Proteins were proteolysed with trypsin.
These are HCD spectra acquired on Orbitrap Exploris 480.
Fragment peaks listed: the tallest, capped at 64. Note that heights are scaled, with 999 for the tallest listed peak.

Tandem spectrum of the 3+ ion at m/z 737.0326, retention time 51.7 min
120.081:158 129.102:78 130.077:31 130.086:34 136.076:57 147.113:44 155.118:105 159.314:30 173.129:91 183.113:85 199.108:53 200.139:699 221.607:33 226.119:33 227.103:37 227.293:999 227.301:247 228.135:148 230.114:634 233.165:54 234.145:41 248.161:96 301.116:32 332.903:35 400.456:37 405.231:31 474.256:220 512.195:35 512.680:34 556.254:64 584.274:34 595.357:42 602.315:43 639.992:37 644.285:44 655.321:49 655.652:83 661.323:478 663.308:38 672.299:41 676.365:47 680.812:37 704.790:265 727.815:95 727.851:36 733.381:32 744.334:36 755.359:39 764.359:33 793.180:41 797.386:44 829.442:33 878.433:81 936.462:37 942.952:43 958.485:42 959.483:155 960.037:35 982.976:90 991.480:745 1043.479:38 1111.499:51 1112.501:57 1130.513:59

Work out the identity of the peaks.
y(1)-H2O (129.102), y(1)-NH3 (130.086), y(1) (147.113), a(2) (200.139), b(2) (228.135), y(2) (248.161), y(4) (474.256), y(5) (602.315), y(17)+++ (661.323), int. PEDAIH (663.308), y(7) (829.442), y(15)++ (878.433), y(16)++ (942.952), y(8) (958.485), y(17)-NH3++ (982.976), b(9) (991.480)

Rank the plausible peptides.
NLPEDAIHTM(+15.99)IENLQPETK, probability 98%